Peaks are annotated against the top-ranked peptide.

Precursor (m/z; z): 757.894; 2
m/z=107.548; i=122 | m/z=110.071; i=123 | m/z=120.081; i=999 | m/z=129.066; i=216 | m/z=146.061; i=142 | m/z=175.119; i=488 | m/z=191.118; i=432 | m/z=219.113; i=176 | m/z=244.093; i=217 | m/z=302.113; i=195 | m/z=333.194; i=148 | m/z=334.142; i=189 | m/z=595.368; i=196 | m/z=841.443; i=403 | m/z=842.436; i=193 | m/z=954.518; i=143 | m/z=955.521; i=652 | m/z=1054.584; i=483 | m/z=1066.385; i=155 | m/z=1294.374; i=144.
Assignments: 175.119 is y1, 595.368 is y5, 841.443 is y7, 954.518 is y8, 219.113 is b2, 334.142 is b3, 191.118 is a2, 244.093 is int. DQ, 110.071 is imm H, 120.081 is imm F
Proposed peptide: AFDQVLMDVALHR [confident, 99%]
Modified residues: none | Chemical formula: C67H107N19O19S | Explained intensity: 58% | Bonds covered: 6 of 12 | Observed mass: 1513.773 Da

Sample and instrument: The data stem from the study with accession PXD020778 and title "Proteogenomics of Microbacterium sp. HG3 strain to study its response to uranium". This sample is of Microbacterium sp. origin. Conditions of this sample: strain: HG3. The enzyme used for digestion was trypsin. Acquired on Q Exactive HF.